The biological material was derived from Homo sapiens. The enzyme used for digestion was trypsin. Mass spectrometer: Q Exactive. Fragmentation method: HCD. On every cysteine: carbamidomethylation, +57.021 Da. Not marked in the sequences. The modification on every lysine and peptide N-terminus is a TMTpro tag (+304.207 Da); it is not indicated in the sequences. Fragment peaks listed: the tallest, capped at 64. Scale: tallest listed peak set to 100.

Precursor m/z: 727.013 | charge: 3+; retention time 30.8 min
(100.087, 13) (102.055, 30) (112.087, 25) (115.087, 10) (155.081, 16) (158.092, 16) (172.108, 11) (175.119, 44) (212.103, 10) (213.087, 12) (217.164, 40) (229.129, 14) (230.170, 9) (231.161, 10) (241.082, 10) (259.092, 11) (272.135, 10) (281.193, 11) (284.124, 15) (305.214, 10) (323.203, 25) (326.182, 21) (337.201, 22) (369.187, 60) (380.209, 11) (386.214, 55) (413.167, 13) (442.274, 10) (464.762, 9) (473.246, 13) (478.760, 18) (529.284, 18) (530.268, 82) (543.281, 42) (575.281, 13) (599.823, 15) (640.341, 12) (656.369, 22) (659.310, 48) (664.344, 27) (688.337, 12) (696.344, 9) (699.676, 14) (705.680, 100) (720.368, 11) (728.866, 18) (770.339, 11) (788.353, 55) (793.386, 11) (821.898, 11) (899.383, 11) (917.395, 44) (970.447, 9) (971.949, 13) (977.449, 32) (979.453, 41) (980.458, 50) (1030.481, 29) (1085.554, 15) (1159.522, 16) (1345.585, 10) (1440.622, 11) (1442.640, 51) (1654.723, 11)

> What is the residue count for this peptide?
17 residues long.

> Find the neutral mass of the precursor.
Result 2178.017 Da; calc: (m/z − 1.00728) × 3.

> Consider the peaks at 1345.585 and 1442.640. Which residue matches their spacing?
The spacing of 97.055 matches proline (P), whose residue mass is 97.053.

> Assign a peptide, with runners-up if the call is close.
- RM[Oxidation]EPGEELEEEGSPGGR (firm)

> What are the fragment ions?
  175.12 y1
  386.21 y4
  473.25 y5
  530.27 y6
  659.31 y7
  788.35 y8
  917.40 y9
  1030.48 y10
  1159.52 y11
  1345.59 y13
  1442.64 y14
  231.16 b1²⁺
  575.28 b7²⁺
  696.34 b9²⁺
  158.09 y1-NH3
  272.14 y3-NH3
  369.19 y4-NH3
  770.34 y8-H2O
  899.38 y9-H2O
  1654.72 y16-CH4SO
  720.37 b3-NH3
  1085.55 b7-CH4SO
  705.68 prec-CH4SO³⁺
  155.08 int(PG)
  212.10 int(PGG)
  241.08 int(EE-H2O)
  259.09 int(EE)
  284.12 int(EPG)
  413.17 int(EPGE)
  102.06 immonium E
  112.09 immonium R-NH3
  305.21 intact tag

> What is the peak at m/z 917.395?
m/z 917.395 is identified as y9, representing the last 9 residues (EEEGSPGGR), charge 1+.